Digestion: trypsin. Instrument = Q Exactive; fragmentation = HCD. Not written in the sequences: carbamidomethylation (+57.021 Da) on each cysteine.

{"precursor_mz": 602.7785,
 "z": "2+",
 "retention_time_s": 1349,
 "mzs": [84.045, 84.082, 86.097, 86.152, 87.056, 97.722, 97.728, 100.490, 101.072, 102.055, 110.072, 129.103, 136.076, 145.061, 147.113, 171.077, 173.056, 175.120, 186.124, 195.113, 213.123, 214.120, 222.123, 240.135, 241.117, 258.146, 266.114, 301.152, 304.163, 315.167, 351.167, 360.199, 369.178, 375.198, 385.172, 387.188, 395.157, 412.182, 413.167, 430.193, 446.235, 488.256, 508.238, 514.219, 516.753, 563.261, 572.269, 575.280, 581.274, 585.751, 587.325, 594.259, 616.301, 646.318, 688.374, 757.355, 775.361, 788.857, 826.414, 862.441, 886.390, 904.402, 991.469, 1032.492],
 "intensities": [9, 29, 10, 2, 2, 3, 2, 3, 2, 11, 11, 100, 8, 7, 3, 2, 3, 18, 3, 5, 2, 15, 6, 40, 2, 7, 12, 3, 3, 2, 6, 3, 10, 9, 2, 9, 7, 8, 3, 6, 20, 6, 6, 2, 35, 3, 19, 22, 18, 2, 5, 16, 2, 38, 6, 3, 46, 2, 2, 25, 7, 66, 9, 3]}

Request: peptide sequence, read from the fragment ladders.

For precursor m/z 602.7785 and charge 2+: neutral mass 1203.542 Da.

With water plus a proton (19.018) as the starting point, the y ladder from the C-terminus reads:
y1 175.120: +156.102 = R
y2 304.163: +129.043 = E
y3 375.198: +71.035 = A
y4 446.235: +71.037 = A
y5 575.280: +129.045 = E
y6 646.318: +71.038 = A
y7 775.361: +129.043 = E
y8 904.402: +129.041 = E
y9 1032.492: +128.090 = K
From the last y ion up to MH+: 172.06 = a gap that fits D + G (order open)

Start at 1.007 (a proton) and follow the b series from the N-terminus:
b? 173.056: +172.049 = a gap that fits D + G (order open)
b? 301.152: +128.096 = K
b? 430.193: +129.041 = E

So far the sequence reads [gap 172.049]KEEAEAAER, with masses in place of the unread parts.

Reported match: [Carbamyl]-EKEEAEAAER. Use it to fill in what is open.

[Carbamyl]-E weighs 172.048, for the gap of 172.049.
The peptide's calculated mass is 1203.537 Da.

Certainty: high, 85%
Explained peaks:
mz,ion
175.120,y1
304.163,y2
375.198,y3
446.235,y4
575.280,y5
646.318,y6
775.361,y7
904.402,y8
1032.492,y9
516.753,y9++
173.056,b1
301.152,b2
430.193,b3
757.355,y7-H2O
886.390,y8-H2O
508.238,y9-NH3++
412.182,b3-H2O
413.167,b3-NH3
145.061,a1
594.259,p-NH3++
240.135,int(KE-H2O)
258.146,int(KE)
369.178,int(KEE-H2O)
387.188,int(KEE)
84.045,imm(E-H2O)
84.082,imm(K-NH3)
102.055,imm(E)